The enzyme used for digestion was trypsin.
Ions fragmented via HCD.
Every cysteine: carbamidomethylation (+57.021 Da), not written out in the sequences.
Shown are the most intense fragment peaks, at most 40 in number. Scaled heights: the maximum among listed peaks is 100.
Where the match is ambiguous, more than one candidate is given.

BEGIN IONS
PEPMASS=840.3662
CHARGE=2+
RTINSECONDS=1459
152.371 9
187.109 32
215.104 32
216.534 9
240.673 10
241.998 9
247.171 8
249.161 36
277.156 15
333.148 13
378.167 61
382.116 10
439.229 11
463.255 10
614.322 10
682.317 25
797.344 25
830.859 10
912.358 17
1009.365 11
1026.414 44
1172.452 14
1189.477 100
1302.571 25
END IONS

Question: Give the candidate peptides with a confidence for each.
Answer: {"DVYIYNDDQDYTR": "almost certain, 99%"}

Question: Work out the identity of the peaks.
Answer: 439.229: y3 +YTR | 682.317: y5 +QD | 797.344: y6 +D | 1026.414: y8 +ND | 1189.477: y9 +Y | 1302.571: y10 +I | 215.104: b2 +DV | 378.167: b3 +Y | 1172.452: y9-NH3 | 187.109: a2 | 249.161: YI-CO internal | 277.156: YI internal

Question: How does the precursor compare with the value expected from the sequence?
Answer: A theoretical m/z of 840.3628 puts the error at +4.0 ppm.

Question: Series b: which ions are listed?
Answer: b2 and b3.